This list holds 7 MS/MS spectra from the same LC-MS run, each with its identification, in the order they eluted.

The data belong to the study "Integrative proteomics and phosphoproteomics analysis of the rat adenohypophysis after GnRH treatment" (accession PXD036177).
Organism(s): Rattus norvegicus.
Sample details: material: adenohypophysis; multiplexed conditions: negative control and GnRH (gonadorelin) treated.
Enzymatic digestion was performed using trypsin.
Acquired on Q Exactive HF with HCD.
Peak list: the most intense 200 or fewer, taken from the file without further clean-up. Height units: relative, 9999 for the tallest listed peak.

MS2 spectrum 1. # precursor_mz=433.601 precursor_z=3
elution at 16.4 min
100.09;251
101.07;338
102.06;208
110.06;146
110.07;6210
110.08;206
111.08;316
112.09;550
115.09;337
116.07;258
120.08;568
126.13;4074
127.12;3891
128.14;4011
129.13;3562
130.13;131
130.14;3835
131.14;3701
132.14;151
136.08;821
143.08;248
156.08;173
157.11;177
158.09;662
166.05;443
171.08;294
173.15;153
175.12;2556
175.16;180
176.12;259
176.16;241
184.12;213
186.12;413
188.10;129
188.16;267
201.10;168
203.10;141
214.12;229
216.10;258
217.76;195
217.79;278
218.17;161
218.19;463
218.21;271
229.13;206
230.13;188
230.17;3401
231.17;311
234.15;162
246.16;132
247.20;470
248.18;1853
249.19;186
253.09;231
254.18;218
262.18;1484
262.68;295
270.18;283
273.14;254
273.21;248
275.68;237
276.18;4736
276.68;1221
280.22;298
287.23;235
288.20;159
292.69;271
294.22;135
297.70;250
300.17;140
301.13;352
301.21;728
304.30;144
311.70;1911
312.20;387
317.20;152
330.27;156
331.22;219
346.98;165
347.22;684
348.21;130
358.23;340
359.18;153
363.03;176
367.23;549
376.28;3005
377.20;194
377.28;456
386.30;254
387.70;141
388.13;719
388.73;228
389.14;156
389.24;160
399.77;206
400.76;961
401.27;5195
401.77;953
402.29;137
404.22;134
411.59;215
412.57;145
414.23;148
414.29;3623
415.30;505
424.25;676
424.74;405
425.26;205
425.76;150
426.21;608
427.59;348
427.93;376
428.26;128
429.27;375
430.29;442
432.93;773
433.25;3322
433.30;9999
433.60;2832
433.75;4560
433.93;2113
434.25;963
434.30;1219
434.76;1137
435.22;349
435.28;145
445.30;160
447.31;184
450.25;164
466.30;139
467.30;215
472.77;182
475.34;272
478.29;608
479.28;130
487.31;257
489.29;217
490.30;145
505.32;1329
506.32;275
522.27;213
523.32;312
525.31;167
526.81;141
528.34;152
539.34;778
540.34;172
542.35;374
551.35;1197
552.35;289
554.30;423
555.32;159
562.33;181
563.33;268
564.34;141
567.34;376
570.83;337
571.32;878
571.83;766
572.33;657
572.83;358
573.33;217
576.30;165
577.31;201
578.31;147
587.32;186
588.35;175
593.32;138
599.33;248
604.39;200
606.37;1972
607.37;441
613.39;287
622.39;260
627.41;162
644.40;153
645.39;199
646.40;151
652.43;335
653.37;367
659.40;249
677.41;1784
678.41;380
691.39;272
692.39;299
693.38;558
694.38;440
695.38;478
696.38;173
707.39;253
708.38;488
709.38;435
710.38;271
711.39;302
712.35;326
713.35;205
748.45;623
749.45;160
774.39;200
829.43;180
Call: [TMT6plex]-ALHAATEK[TMT6plex]
Confidence: 0.99
Share of listed intensity explained: 44%; Bond coverage: 7 of 7
Peak assignments:
mz,ion
376.28,y1
505.32,y2
606.37,y3
677.41,y4
748.45,y5
301.21,b1
414.29,b2
551.35,b3
276.18,b3(2+)
622.39,b4
311.70,b4(2+)
347.22,b5(2+)
487.31,y2-H2O
588.35,y3-H2O
659.40,y4-H2O
388.73,b6-H2O(2+)
273.21,a1
386.30,a2
427.59,parent-H2O(3+)
427.93,parent-NH3(3+)
115.09,int AA-CO
143.08,int AA
102.06,immonium E
110.07,immonium H
230.17,cleaved tag
126.13,reporter
127.12,reporter
128.14,reporter
129.13,reporter
130.13,reporter
130.14,reporter
131.14,reporter
111.08,immonium H M+1
132.14,reporter M+1
231.17,cleaved tag M+1
276.68,b3(2+) M+1
312.20,b4(2+) M+1
377.28,y1 M+1
389.24,b6-H2O(2+) M+1
428.26,parent-NH3(3+) M+1
506.32,y2 M+1
552.35,b3 M+1
607.37,y3 M+1
749.45,y5 M+1

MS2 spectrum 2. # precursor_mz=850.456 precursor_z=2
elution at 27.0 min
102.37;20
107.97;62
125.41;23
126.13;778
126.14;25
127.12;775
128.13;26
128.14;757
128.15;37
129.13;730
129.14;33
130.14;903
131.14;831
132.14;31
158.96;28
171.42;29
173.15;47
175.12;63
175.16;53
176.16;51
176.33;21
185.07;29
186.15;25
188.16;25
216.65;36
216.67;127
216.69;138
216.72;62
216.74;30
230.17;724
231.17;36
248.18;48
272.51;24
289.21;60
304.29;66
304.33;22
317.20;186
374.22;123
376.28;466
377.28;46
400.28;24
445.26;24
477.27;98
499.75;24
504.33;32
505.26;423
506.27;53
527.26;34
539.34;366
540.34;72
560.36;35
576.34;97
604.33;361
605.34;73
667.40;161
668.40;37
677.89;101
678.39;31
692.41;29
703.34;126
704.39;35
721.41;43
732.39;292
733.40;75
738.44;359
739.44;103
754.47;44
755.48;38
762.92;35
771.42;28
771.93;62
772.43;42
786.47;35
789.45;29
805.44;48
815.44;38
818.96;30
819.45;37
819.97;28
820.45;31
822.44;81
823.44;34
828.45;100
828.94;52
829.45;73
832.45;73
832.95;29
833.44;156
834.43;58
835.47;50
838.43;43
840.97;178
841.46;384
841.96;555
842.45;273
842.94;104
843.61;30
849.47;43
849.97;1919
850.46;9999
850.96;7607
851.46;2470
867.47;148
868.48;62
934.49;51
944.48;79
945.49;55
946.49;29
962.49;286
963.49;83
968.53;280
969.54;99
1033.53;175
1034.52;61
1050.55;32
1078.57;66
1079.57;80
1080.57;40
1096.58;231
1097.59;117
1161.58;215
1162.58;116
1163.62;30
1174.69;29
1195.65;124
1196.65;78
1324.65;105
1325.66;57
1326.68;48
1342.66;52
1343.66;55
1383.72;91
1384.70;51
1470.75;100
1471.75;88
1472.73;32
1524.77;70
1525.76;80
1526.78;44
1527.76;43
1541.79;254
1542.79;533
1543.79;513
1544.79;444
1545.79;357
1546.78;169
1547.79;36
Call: [TMT6plex]-SGMVQTEAQYK[TMT6plex]
Confidence: 0.99
Share of listed intensity explained: 80%; Bond coverage: 10 of 10
Peak assignments:
mz,ion
376.28,y1
539.34,y2
667.40,y3
738.44,y4
867.47,y5
968.53,y6
1096.58,y7
1195.65,y8
1326.68,y9
1383.72,y10
317.20,b1
374.22,b2
505.26,b3
604.33,b4
732.39,b5
833.44,b6
962.49,b7
1161.58,b9
1324.65,b10
721.41,y4-NH3
1078.57,y7-H2O
1079.57,y7-NH3
815.44,b6-H2O
944.48,b7-H2O
289.21,a1
477.27,a3
576.34,a4
805.44,a6
934.49,a7
841.46,parent-H2O(2+)
841.96,parent-NH3(2+)
850.46,parent(2+)
230.17,cleaved tag
126.13,reporter
127.12,reporter
128.13,reporter
128.14,reporter
129.13,reporter
129.14,reporter
130.14,reporter
131.14,reporter
132.14,reporter M+1
231.17,cleaved tag M+1
377.28,y1 M+1
506.27,b3 M+1
540.34,y2 M+1
605.34,b4 M+1
668.40,y3 M+1
733.40,b5 M+1
739.44,y4 M+1
834.43,b6 M+1
842.45,parent-NH3(2+) M+1
850.96,parent(2+) M+1
851.46,parent(2+) M+2
868.48,y5 M+1
945.49,b7-H2O M+1
946.49,b7-H2O M+2
963.49,b7 M+1
969.54,y6 M+1
1080.57,y7-NH3 M+1
1097.59,y7 M+1
1162.58,b9 M+1
1196.65,y8 M+1
1325.66,b10 M+1

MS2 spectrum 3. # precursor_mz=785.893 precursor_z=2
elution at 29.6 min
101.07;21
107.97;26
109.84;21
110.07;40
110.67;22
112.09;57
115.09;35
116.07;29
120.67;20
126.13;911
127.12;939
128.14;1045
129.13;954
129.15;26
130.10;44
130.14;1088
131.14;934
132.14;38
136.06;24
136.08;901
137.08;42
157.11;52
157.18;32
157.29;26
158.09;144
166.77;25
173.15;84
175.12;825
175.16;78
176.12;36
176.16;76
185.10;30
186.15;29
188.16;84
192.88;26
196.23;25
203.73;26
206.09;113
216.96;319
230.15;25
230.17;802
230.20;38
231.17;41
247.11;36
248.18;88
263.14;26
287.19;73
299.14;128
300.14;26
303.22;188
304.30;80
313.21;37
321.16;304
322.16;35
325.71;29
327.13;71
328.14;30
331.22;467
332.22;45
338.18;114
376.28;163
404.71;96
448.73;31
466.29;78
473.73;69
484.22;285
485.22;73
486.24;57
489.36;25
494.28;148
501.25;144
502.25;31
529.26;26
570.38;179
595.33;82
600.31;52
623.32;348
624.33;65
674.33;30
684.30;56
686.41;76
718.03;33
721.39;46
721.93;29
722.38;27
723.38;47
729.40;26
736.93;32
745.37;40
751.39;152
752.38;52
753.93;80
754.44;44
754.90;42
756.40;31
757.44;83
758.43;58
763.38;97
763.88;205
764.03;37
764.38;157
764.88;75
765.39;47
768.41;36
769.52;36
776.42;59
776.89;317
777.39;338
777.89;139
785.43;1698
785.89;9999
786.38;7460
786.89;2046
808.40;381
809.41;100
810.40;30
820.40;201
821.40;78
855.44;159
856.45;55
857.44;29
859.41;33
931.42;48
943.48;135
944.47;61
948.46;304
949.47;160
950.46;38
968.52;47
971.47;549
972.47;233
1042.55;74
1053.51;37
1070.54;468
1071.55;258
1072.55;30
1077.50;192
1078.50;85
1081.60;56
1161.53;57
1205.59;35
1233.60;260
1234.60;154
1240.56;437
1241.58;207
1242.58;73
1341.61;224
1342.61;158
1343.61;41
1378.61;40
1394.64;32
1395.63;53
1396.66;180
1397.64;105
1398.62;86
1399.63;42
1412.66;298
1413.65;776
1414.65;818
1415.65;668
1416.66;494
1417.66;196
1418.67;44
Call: [TMT6plex]-TYEQGYVYYR
Confidence: 0.99
Share of listed intensity explained: 58%; Bond coverage: 9 of 9
Peak assignments:
mz,ion
175.12,y1
338.18,y2
501.25,y3
600.31,y4
763.38,y5
820.40,y6
948.46,y7
1077.50,y8
1240.56,y9
331.22,b1
494.28,b2
623.32,b3
751.39,b4
808.40,b5
971.47,b6
1070.54,b7
1233.60,b8
1396.66,b9
157.11,y1-H2O
158.09,y1-NH3
321.16,y2-NH3
484.22,y3-NH3
1053.51,b7-NH3
303.22,a1
466.29,a2
595.33,a3
723.38,a4
943.48,a6
1042.55,a7
776.89,parent-H2O(2+)
777.39,parent-NH3(2+)
785.89,parent(2+)
263.14,int YV
299.14,int YY-CO
327.13,int YY
101.07,immonium Q
112.09,immonium R-NH3
136.08,immonium Y
230.17,cleaved tag
126.13,reporter
127.12,reporter
128.14,reporter
129.13,reporter
130.14,reporter
131.14,reporter
132.14,reporter M+1
137.08,immonium Y M+1
176.12,y1 M+1
231.17,cleaved tag M+1
300.14,int YY-CO M+1
322.16,y2-NH3 M+1
328.14,int YY M+1
332.22,b1 M+1
485.22,y3-NH3 M+1
502.25,y3 M+1
624.33,b3 M+1
777.89,parent-NH3(2+) M+1
809.41,b5 M+1
821.40,y6 M+1
944.47,a6 M+1
949.47,y7 M+1
972.47,b6 M+1
1071.55,b7 M+1
1072.55,b7 M+2
1078.50,y8 M+1
1234.60,b8 M+1

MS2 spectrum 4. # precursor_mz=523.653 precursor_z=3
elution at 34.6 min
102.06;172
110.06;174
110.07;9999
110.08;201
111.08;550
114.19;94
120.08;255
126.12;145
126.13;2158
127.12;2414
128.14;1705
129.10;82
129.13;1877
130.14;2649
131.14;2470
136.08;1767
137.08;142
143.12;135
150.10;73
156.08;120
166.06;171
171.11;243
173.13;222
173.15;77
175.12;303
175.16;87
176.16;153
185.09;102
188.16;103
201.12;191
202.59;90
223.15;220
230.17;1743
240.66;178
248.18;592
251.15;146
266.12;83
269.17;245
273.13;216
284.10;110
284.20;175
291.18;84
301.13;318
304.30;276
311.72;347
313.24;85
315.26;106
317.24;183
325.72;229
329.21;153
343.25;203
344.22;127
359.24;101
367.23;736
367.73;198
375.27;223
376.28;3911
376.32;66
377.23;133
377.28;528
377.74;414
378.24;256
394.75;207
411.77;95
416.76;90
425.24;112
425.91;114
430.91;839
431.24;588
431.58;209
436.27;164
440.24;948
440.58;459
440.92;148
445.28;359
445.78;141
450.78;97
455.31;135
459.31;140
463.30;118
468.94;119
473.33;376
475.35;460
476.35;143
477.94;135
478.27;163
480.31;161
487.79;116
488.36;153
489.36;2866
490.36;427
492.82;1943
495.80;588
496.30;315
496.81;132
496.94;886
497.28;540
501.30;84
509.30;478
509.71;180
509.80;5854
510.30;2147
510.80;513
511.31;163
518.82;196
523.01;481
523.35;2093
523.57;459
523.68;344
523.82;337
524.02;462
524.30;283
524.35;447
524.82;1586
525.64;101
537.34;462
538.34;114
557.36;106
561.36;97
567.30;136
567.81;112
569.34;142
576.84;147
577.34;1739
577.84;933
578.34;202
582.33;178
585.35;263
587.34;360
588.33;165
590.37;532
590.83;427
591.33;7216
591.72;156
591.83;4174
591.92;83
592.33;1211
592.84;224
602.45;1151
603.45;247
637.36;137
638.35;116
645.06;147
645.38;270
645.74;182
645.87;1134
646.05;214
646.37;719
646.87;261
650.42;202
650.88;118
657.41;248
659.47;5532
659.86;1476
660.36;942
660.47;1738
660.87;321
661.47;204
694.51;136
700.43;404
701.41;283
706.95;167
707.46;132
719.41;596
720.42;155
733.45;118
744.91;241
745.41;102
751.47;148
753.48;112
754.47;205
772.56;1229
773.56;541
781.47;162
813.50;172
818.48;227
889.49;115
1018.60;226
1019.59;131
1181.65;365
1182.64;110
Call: [TMT6plex]-IHGITVEDVK[TMT6plex]
Confidence: 0.99
Share of listed intensity explained: 32%; Bond coverage: 9 of 9
Peak assignments:
mz,ion
376.28,y1
475.35,y2
590.37,y3
719.41,y4
818.48,y5
343.25,b1
480.31,b2
240.66,b2(2+)
537.34,b3
269.17,b3(2+)
650.42,b4
325.72,b4(2+)
751.47,b5
701.41,y4-H2O
733.45,b5-H2O
367.23,b5-H2O(2+)
416.76,b6-H2O(2+)
588.33,b9-H2O(2+)
315.26,a1
102.06,immonium E
110.07,immonium H
230.17,cleaved tag
126.12,reporter
126.13,reporter
127.12,reporter
128.14,reporter
129.13,reporter
130.14,reporter
131.14,reporter
111.08,immonium H M+1
367.73,b5-H2O(2+) M+1
377.28,y1 M+1
476.35,y2 M+1
538.34,b3 M+1
720.42,y4 M+1

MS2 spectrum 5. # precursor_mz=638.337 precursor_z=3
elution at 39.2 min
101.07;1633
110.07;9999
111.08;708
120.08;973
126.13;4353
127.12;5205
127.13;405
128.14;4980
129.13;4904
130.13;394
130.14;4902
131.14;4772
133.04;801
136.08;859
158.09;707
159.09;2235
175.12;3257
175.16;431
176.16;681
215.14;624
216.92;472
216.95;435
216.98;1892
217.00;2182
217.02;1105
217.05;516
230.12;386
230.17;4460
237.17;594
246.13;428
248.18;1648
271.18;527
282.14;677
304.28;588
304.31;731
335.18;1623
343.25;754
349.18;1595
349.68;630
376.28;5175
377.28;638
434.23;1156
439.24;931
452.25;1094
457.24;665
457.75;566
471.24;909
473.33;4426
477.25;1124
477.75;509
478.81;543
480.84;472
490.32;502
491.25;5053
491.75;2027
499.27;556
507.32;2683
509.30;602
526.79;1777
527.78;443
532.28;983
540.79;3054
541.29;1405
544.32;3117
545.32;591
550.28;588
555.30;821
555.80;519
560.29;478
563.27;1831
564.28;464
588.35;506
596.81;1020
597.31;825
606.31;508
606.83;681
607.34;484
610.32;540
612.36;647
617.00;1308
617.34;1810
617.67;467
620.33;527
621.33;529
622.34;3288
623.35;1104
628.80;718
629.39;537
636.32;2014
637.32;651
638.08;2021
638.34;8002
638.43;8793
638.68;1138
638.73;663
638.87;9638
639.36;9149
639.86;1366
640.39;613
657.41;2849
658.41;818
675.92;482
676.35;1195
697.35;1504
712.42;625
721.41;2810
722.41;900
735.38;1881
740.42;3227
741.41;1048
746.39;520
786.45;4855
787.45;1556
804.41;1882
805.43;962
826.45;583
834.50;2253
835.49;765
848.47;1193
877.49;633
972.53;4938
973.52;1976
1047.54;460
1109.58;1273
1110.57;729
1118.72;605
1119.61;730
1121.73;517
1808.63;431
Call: [TMT6plex]-EGM[Oxidation]LQHWELGQALR
Confidence: 0.99
Share of listed intensity explained: 45%; Bond coverage: 8 of 13
Peak assignments:
mz,ion
175.12,y1
544.32,y5
657.41,y6
786.45,y7
972.53,y8
1109.58,y9
555.30,y9(2+)
563.27,b3
676.35,b4
804.41,b5
471.24,b6(2+)
564.28,b7(2+)
628.80,b8(2+)
158.09,y1-NH3
271.18,y2-NH3
640.39,y6-NH3
610.32,y10-H2O(2+)
499.27,b3-CH4SO
612.36,b4-CH4SO
740.42,b5-CH4SO
617.00,parent-CH4SO(3+)
638.34,parent(3+)
101.07,immonium Q
110.07,immonium H
159.09,immonium W
230.17,cleaved tag
126.13,reporter
127.12,reporter
127.13,reporter
128.14,reporter
129.13,reporter
130.13,reporter
130.14,reporter
131.14,reporter
111.08,immonium H M+1
545.32,y5 M+1
555.80,y9(2+) M+1
617.34,parent-CH4SO(3+) M+1
617.67,parent-CH4SO(3+) M+2
638.68,parent(3+) M+1
658.41,y6 M+1
787.45,y7 M+1
Likely interfering peptide: [TMT6plex]-ENSHLGNVLVDMK[TMT6plex], 3+, precursor 638.69. Ions: y1 376.28, y2 507.32, b3 560.29, y3 622.34, b4 697.35, y4 721.41, y5 834.50

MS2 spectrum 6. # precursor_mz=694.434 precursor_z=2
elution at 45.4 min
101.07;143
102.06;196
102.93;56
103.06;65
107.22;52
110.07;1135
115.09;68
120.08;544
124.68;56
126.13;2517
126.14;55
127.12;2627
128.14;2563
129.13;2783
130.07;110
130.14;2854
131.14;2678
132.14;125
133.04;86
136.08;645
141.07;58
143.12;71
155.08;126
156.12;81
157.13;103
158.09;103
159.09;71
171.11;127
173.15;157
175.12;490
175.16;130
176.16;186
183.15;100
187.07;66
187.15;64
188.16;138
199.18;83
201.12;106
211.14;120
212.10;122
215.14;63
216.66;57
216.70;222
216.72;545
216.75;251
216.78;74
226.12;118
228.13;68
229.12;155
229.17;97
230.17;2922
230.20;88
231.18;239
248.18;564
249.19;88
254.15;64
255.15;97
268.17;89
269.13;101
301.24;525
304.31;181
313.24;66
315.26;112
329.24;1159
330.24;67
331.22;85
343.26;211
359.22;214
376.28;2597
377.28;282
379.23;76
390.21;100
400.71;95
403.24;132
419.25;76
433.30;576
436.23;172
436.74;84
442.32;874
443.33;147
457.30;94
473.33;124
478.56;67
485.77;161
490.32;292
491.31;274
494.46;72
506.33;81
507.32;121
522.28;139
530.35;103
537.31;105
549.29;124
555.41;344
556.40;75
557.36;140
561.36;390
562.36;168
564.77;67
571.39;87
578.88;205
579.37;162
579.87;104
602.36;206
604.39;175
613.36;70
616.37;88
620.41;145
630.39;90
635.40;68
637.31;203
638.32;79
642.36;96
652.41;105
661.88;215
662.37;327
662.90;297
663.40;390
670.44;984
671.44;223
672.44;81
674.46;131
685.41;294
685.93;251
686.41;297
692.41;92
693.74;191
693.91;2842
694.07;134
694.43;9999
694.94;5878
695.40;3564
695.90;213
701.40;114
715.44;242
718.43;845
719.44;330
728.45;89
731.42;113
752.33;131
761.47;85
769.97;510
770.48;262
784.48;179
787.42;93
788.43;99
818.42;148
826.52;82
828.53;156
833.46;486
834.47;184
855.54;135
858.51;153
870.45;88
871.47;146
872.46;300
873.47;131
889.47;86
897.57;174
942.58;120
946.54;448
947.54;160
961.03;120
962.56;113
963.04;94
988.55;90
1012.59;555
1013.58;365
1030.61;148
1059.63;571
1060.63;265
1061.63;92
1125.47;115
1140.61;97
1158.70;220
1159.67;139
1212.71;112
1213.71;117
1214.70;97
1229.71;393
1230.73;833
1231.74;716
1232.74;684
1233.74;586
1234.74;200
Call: [TMT6plex]-VLLDNLDK[TMT6plex]
Confidence: 0.99
Share of listed intensity explained: 60%; Bond coverage: 7 of 7
Peak assignments:
mz,ion
376.28,y1
491.31,y2
604.39,y3
718.43,y4
833.46,y5
946.54,y6
1059.63,y7
329.24,b1
442.32,b2
555.41,b3
670.44,b4
784.48,b5
897.57,b6
1012.59,b7
701.40,y4-NH3
301.24,a1
685.93,parent-NH3(2+)
694.43,parent(2+)
230.17,cleaved tag
126.13,reporter
127.12,reporter
128.14,reporter
129.13,reporter
130.14,reporter
131.14,reporter
132.14,reporter M+1
231.18,cleaved tag M+1
330.24,b1 M+1
377.28,y1 M+1
443.33,b2 M+1
556.40,b3 M+1
671.44,b4 M+1
694.94,parent(2+) M+1
719.44,y4 M+1
947.54,y6 M+1
1060.63,y7 M+1
1061.63,y7 M+2

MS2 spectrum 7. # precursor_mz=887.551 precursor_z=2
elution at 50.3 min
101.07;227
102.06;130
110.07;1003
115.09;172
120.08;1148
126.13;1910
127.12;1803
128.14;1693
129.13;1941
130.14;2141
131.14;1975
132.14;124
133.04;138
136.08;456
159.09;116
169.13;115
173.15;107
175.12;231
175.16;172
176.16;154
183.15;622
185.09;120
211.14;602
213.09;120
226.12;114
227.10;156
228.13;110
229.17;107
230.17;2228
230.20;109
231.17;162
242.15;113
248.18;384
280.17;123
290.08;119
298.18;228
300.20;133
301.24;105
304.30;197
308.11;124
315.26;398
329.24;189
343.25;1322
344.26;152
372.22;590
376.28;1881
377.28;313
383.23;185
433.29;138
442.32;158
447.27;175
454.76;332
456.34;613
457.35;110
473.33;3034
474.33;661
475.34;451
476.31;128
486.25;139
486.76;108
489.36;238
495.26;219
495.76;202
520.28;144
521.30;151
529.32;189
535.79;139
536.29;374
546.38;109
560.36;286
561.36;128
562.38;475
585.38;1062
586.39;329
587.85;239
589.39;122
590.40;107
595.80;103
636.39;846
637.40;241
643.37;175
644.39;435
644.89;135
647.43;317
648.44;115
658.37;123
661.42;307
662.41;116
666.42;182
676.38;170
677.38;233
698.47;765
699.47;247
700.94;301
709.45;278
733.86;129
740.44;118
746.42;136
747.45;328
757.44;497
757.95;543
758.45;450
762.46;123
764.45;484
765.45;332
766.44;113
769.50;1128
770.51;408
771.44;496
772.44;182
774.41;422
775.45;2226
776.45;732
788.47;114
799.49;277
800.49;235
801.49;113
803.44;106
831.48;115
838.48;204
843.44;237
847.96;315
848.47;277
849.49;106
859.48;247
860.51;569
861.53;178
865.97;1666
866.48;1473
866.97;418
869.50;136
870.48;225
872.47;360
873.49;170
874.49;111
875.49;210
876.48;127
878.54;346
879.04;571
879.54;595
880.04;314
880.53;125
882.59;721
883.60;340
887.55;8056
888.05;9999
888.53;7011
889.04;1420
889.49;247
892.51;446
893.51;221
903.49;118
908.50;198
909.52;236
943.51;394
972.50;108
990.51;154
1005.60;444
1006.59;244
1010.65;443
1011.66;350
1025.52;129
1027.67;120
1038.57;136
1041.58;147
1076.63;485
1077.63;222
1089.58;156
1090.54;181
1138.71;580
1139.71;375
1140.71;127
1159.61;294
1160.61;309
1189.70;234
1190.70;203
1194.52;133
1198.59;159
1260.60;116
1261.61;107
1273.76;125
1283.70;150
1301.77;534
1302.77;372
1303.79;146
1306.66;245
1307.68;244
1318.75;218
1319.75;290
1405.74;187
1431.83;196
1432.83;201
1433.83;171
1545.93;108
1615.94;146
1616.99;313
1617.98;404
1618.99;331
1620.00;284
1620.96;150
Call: [TMT6plex]-LLELALQQYPK[TMT6plex]
Confidence: 0.99
Share of listed intensity explained: 54%; Bond coverage: 10 of 10
Peak assignments:
mz,ion
376.28,y1
473.33,y2
636.39,y3
764.45,y4
892.51,y5
1005.60,y6
1076.63,y7
1318.75,y9
343.25,b1
456.34,b2
585.38,b3
698.47,b4
769.50,b5
882.59,b6
1010.65,b7
1138.71,b8
1301.77,b9
875.49,y5-NH3
315.26,a1
878.54,parent-H2O(2+)
879.04,parent-NH3(2+)
887.55,parent(2+)
101.07,immonium Q
102.06,immonium E
136.08,immonium Y
230.17,cleaved tag
126.13,reporter
127.12,reporter
128.14,reporter
129.13,reporter
130.14,reporter
131.14,reporter
132.14,reporter M+1
231.17,cleaved tag M+1
344.26,b1 M+1
377.28,y1 M+1
457.35,b2 M+1
474.33,y2 M+1
586.39,b3 M+1
637.40,y3 M+1
699.47,b4 M+1
770.51,b5 M+1
879.54,parent-NH3(2+) M+1
880.04,parent-NH3(2+) M+2
883.60,b6 M+1
888.05,parent(2+) M+1
893.51,y5 M+1
1011.66,b7 M+1
1077.63,y7 M+1
1139.71,b8 M+1
1140.71,b8 M+2
1302.77,b9 M+1
1303.79,b9 M+2
1319.75,y9 M+1